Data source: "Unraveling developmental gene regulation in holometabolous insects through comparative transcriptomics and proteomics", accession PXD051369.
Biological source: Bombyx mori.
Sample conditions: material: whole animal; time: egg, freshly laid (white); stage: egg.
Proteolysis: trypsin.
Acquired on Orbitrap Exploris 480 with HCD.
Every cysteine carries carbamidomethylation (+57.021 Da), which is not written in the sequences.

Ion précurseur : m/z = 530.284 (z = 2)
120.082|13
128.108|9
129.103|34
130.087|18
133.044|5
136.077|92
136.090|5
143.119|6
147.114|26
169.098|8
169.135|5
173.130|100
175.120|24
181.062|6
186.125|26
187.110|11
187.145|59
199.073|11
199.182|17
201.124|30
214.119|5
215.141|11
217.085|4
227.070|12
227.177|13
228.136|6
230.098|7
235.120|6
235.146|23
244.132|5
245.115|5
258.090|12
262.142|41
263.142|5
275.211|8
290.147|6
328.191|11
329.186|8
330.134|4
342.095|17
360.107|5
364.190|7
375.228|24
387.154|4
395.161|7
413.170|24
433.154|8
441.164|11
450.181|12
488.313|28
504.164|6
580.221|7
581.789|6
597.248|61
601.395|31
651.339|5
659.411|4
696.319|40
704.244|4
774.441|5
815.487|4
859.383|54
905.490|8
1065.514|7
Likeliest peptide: EDDVLLIDK
Estimated probability: 99%
Alternatives: none in contention
Modified residues: none
Elemental formula: C46H78N10O18
Calculated monoisotopic mass: 1058.5496 Da
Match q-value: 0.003
Observed mass: 1058.553 Da
Residues the ladder does not order: E1-D2
Fragment matches:
120.082|13 "n/a"
128.108|9 "n/a"
129.103|34 "y1-H2O"
130.087|18 "y1-NH3"
133.044|5 "n/a"
136.077|92 "n/a"
136.090|5 "n/a"
143.119|6 "n/a"
147.114|26 "y1"
169.098|8 "n/a"
169.135|5 "n/a"
173.130|100 "n/a"
175.120|24 "n/a"
181.062|6 "n/a"
186.125|26 "n/a"
187.110|11 "n/a"
187.145|59 "n/a"
199.073|11 "n/a"
199.182|17 "n/a"
201.124|30 "n/a"
214.119|5 "n/a"
215.141|11 "n/a"
217.085|4 "a2"
227.070|12 "b2-H2O"
227.177|13 "n/a"
228.136|6 "n/a"
230.098|7 "n/a"
235.120|6 "n/a"
235.146|23 "n/a"
244.132|5 "y2-H2O"
245.115|5 "y2-NH3"
258.090|12 "n/a"
262.142|41 "y2"
263.142|5 "n/a"
275.211|8 "n/a"
290.147|6 "n/a"
328.191|11 "int(DVL)"
329.186|8 "n/a"
330.134|4 "int(DDV)"
342.095|17 "b3-H2O"
360.107|5 "b3"
364.190|7 "n/a"
375.228|24 "y3"
387.154|4 "n/a"
395.161|7 "n/a"
413.170|24 "n/a"
433.154|8 "n/a"
441.164|11 "b4-H2O"
450.181|12 "n/a"
488.313|28 "y4"
504.164|6 "n/a"
580.221|7 "n/a"
581.789|6 "n/a"
597.248|61 "n/a"
601.395|31 "y5"
651.339|5 "n/a"
659.411|4 "n/a"
696.319|40 "n/a"
704.244|4 "n/a"
774.441|5 "n/a"
815.487|4 "y7"
859.383|54 "n/a"
905.490|8 "n/a"
1065.514|7 "n/a"